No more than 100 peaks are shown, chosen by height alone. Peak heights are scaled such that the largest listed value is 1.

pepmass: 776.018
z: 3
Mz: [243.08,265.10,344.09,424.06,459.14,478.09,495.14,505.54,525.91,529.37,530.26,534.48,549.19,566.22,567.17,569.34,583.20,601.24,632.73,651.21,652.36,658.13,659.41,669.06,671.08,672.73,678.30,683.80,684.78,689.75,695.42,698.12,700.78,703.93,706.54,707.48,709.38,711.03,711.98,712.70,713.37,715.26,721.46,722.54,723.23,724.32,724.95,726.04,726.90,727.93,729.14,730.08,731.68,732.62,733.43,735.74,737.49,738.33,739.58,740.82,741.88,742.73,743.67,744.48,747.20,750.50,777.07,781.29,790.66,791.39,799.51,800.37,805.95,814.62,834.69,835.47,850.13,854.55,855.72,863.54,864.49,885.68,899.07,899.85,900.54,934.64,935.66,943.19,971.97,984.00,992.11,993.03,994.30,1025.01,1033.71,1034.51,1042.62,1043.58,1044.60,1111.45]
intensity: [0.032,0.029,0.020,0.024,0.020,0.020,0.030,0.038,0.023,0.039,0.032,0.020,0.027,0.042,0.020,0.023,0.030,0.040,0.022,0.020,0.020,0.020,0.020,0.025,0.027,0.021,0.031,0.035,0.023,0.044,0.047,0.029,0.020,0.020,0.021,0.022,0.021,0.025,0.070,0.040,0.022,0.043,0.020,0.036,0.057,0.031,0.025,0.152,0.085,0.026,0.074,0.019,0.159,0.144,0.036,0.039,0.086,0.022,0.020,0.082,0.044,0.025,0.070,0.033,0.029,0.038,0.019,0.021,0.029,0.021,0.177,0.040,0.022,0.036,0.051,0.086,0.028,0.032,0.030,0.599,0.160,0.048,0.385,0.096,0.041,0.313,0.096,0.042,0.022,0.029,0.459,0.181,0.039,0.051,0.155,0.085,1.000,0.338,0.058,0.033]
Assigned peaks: 529.37: y4, 799.51: y15++, 863.54: y17++ +GA, 934.64: y19++ +AA, 992.11: y20++ +D, 1042.62: y21++ +T, 243.08: b2 +NQ, 344.09: b3 +T, 459.14: b4 +D, 601.24: b6 +AA, 713.37: y6-H3PO4, 1033.71: y21-H2O++, 899.07: y18++ or b20-H3PO4++
Best match: NQTDAAGASSSQAAGPTTT(ph)PTRR
Estimated probability: 0.60
Next best: NQTDAAGASSSQAAGPT(ph)TTPTRR (0.15); NQTDAAGASSSQAAGPTT(ph)TPTRR (0.15); NQTDAAGASSSQAAGPTTTPT(ph)RR (0.05)
These differ only in where the modification sits.
Neutral mass: 2325.032 Da

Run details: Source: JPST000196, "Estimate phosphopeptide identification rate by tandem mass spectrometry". Sample from Arabidopsis thaliana. Phosphopeptides enriched from whole plant cell extracts, dephosphorylated, in vitro kinase reaction with 16O4-/18O4-ATP, mixed, phosphopeptide re-enrichment, LC-MS/MS on LTQ Orbitrap Velos. Sample conditions: material: whole cell extract phosphopeptides; treatment: in vitro kinase reaction with SnRK2.6; extract: phosphopeptide enrichment; atp label: 16O4-ATP and 18O4-ATP reactions mixed. Enzyme used for proteolysis: trypsin. Run on LTQ Orbitrap Velos. MS2 resolution: low (0.5 m/z tolerance).